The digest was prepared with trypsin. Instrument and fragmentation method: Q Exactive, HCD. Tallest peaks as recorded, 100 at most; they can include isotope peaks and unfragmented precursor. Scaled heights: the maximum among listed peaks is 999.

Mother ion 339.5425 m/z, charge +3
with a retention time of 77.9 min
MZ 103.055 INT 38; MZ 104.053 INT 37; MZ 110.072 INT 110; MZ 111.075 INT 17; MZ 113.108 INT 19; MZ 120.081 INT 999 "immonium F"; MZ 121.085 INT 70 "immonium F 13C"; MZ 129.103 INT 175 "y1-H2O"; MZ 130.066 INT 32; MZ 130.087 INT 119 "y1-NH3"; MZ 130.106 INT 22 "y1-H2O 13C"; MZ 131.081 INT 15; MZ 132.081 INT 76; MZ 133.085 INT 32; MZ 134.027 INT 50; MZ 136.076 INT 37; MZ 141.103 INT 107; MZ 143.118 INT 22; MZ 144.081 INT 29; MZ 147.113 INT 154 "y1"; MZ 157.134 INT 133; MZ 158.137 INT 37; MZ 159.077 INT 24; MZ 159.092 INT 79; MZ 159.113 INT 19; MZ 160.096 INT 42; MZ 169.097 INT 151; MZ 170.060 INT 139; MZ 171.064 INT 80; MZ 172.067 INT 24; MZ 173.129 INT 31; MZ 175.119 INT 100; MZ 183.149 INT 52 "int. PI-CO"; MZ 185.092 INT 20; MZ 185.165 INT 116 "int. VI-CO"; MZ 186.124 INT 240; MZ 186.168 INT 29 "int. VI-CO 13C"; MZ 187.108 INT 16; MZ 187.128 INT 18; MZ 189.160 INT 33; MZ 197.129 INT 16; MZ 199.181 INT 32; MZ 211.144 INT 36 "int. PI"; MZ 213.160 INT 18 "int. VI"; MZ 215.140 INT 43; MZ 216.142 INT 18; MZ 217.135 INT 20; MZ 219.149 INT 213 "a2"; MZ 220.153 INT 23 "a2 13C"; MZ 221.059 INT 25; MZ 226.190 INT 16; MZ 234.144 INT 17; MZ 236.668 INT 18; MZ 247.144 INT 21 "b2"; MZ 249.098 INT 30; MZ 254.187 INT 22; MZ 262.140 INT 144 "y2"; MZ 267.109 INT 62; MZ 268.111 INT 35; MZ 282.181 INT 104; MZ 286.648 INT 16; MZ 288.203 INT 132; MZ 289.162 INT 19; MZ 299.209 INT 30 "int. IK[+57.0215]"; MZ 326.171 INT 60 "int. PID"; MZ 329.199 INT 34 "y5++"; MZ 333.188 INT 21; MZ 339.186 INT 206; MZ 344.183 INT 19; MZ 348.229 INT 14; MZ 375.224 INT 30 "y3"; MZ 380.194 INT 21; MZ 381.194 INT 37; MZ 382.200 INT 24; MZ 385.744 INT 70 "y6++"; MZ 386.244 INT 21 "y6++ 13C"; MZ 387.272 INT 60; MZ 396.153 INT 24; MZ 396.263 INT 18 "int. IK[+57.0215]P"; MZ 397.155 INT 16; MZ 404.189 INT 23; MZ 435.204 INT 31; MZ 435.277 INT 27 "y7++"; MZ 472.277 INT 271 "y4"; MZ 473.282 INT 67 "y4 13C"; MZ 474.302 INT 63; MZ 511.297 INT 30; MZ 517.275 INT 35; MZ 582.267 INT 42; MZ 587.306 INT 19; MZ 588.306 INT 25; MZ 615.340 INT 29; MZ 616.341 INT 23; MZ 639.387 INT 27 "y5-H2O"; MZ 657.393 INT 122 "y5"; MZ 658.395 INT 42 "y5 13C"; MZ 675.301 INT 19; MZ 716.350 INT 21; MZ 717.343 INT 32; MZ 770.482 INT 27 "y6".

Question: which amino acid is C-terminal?
Lysine, written K.

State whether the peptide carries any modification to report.
Yes, as follows: carbamidomethylation on K4.

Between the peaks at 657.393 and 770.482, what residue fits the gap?
That is a gap of 113.089, so it matches leucine or isoleucine (L/I) (residue mass 113.084).

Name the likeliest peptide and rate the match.
  FVIK[+57.0215]PIDK 0.90